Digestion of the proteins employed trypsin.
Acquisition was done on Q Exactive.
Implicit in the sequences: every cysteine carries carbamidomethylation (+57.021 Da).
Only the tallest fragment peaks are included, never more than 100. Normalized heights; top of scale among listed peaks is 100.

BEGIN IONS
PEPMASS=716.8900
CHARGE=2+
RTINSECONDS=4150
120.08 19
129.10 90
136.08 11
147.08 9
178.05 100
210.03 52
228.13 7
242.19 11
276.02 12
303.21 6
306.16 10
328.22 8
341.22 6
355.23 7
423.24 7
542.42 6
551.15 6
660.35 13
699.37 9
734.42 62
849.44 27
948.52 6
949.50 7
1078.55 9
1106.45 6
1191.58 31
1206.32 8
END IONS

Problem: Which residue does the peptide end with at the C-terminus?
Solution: It is arginine (R).

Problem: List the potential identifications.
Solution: IKNEVDPTLTFR (prob. 99%)

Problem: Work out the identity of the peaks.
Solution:
  734.42 y6
  1191.58 y10
  849.44 y7
  120.08 Imm-F
  660.35 y11++
  242.19 b2
  699.37 b6
  423.24 y3
  948.52 y8

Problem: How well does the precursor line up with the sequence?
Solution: Computed m/z 716.8934, giving -4.7 ppm error.

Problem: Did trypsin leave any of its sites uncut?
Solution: Count: 1. Location: after K2.

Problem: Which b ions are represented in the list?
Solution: b2 and b6.

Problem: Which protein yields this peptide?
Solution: Succinate dehydrogenase [ubiquinone] iron-sulfur subunit, mitochondrial (sdhb-1, Q09545), residues 93 to 104.